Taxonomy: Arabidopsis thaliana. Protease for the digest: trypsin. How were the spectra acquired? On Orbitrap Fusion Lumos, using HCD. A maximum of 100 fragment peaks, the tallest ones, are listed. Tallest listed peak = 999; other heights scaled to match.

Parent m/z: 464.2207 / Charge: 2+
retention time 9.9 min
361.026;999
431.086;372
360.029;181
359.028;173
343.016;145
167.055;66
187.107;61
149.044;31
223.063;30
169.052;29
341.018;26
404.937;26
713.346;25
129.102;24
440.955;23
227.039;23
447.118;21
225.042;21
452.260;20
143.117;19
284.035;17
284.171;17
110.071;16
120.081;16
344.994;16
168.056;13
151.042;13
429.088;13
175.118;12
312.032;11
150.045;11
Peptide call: DVC[Carbamidomethyl]TPAHK
Match confidence: probable, 90%
Mods: carbamidomethylation on C3 | Molecular formula: C38H62N12O13S | Calculated mass: 926.4280 Da | Measured neutral mass: 926.427 Da | Stretches of unproven order: D1-V2, C3-T4, P5-A6, H7-K8
Fragment annotation: 110.071 imm. H | 129.102 y1-H2O | 187.107 a2 | 284.171 y2 | 452.260 y4 | 713.346 y6